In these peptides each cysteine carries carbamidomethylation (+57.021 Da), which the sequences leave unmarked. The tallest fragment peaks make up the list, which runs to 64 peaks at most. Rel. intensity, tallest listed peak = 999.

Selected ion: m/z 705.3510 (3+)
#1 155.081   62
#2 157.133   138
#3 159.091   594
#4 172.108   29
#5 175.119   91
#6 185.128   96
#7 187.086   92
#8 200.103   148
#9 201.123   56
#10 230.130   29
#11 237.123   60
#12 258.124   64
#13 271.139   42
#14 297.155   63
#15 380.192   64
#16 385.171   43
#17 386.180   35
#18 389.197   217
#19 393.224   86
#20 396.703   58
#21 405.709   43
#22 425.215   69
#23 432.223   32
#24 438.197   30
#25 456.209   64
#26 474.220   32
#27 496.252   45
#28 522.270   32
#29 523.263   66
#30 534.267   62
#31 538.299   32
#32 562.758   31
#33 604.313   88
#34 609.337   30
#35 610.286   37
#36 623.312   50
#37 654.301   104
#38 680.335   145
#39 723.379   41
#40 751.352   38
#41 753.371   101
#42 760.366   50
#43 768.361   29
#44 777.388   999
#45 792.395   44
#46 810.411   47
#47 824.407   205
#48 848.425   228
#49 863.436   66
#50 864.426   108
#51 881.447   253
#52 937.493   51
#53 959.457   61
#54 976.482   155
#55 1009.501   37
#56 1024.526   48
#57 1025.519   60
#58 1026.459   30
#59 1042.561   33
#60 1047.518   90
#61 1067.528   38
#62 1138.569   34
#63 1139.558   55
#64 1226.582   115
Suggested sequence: LPAQQANSAWAQAPGTEAFR - 98%
Modified residues: none
Monoisotopic mass: 2113.0341 Da
Precursor error: -1.4 ppm
Share of listed intensity explained: 70%
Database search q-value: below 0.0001
Species: Ruegeria pomeroyi
Measured neutral mass: 2113.031 Da
Assigned peaks: 155.081 internal-PG; 159.091 imm. W; 172.108 internal-AQ-CO; 175.119 y1; 200.103 internal-AQ; 230.130 internal-AW-CO; 258.124 internal-AW; 271.139 internal-AQA; 297.155 internal-PAQ; 380.192 y7-H2O++; 385.171 internal-PGTE; 386.180 internal-WAQ; 389.197 y7++; 393.224 y3; 425.215 internal-PAQQ; 456.209 internal-PGTEA; 496.252 internal-PAQQA; 522.270 y4; 538.299 b5; 609.337 b6; 623.312 y5; 680.335 y6; 723.379 b7; 760.366 y7-NH3; 777.388 y7; 792.395 b8-H2O; 810.411 b8; 848.425 y8; 863.436 b9-H2O; 864.426 b9-NH3; 881.447 b9; 959.457 y9-NH3; 976.482 y9; 1047.518 y10; 1067.528 b10; 1138.569 b11

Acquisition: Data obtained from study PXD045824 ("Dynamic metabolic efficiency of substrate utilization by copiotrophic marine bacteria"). Species listed for the study: Alteromonas macleodii and Ruegeria pomeroyi DSS-3. Sample details: strain: DSS-3; material: cells; medium: acetate. The digestion used trypsin. MS instrument: Orbitrap Fusion.